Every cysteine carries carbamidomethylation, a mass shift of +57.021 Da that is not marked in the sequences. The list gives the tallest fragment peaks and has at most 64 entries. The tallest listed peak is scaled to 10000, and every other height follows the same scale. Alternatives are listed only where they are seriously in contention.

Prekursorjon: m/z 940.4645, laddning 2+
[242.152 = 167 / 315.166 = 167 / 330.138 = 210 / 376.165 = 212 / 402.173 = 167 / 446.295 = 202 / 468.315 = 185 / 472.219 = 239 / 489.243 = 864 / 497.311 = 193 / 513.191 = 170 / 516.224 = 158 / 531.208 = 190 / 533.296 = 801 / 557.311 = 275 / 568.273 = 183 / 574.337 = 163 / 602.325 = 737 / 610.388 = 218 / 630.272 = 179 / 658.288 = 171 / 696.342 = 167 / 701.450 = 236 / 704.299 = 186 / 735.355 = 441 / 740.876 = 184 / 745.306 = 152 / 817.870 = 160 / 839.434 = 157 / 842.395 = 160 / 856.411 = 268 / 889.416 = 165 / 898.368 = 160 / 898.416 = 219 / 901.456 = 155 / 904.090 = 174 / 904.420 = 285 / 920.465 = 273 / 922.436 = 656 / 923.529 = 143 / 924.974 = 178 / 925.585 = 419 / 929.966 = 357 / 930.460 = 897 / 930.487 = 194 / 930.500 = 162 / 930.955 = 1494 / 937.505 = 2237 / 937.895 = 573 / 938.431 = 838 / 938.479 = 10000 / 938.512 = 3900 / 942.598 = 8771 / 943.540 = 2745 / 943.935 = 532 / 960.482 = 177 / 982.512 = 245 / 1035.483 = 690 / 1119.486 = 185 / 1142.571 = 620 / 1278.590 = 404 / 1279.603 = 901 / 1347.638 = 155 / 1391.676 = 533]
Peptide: FNNLIGSVHYSDGETVK (very likely)
Mods: none; Elemental formula: C83H126N22O28; Calculated monoisotopic mass: 1878.9112 Da; Precursor error: +1.7 ppm; Cleavages seen: 8 of 16; Residues whose order the peaks leave open: F1-N3, G6-V8, S11-D12, G13-T15, V16-K17
Identified fragments: b3 (376.165) | b4-NH3 (472.219) | b4 (489.243) | y5 (533.296) | a5 (574.337) | b5 (602.325) | y13²⁺ (696.342) | y7 (735.355) | b15²⁺ (817.870) | y8 (898.416) | b9 (982.512) | y9 (1035.483) | y12 (1278.590) | b12 (1347.638) | y13 (1391.676)

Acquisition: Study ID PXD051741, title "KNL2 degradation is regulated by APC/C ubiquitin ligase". The sample derives from Arabidopsis thaliana. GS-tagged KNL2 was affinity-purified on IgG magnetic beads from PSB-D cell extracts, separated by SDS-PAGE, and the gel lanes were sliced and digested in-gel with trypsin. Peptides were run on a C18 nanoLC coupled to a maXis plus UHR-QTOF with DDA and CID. Conditions of this sample: extract: IgG bead affinity purification, in-gel tryptic digest. Cleaved with trypsin. Instrument = maXis.